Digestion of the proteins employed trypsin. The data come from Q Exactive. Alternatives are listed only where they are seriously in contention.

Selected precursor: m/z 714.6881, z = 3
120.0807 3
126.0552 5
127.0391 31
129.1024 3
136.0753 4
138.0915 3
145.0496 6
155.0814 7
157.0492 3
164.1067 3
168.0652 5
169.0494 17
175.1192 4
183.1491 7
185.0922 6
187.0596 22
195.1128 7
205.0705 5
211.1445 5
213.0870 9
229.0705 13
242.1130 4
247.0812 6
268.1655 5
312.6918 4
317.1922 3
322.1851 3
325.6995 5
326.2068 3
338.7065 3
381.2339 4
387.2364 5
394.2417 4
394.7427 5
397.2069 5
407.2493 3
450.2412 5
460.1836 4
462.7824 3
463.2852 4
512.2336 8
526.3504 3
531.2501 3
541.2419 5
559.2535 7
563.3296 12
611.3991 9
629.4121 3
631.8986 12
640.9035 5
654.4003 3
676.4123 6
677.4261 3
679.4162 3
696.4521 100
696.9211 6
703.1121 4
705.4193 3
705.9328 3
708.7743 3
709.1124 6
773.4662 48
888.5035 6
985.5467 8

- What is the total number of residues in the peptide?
  A total of 20 residues.

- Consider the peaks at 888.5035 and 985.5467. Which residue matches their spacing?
  That is a gap of 97.0432, so it matches proline (P) (residue mass 97.0528).

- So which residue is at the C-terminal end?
  Arginine (R).

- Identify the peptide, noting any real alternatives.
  {"SPGSMVPGIEDSPDPLLQFR": "99%"}

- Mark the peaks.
  F immonium at 120.08, y1 at 175.12, b2 at 185.09, b3 at 242.11, int(PGI) at 268.17, y2 at 322.19, y5 2+ at 338.71, y6 2+ at 387.24, int(PGIE) at 397.21, y3 at 450.24, b5 at 460.18, int(PGIED) at 512.23, b6-H2O at 541.24, b6 at 559.25, y4 at 563.33, y5 at 676.41, y6 at 773.47, y7 at 888.50, y8 at 985.55